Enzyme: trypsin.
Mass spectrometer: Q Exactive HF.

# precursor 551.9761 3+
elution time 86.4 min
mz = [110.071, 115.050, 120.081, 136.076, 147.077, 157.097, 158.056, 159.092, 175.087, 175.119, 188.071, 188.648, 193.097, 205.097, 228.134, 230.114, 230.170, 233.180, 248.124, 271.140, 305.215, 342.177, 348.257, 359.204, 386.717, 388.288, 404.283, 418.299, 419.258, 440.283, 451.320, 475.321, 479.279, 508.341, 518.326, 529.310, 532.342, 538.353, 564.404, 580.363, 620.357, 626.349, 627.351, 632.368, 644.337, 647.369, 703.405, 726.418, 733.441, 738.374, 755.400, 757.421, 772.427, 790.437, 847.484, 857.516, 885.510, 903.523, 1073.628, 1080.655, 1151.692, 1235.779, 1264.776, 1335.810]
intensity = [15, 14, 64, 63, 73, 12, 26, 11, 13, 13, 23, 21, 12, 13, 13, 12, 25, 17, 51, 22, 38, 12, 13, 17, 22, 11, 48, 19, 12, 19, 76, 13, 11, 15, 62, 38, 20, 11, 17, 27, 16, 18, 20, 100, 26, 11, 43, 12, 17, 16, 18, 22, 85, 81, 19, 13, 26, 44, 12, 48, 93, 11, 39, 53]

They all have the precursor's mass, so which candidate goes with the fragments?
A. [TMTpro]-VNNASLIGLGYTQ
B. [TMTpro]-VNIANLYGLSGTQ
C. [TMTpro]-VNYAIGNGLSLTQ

Selected: A, [TMTpro]-VNNASLIGLGYTQ. Matched b and y ions per candidate: 9 for A, 4 for B and 4 for C.

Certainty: 0.99
Fragment matches: 136.076 -> immonium Y | 147.077 -> y1 | 228.134 -> GLG internal | 230.114 -> y2-H2O | 248.124 -> y2 | 305.215 -> cleaved tag | 404.283 -> b1 | 518.326 -> b2 | 632.368 -> b3 | 703.405 -> b4 | 772.427 -> b5-H2O | 790.437 -> b5 | 885.510 -> b6-H2O | 903.523 -> b6 | 1073.628 -> b8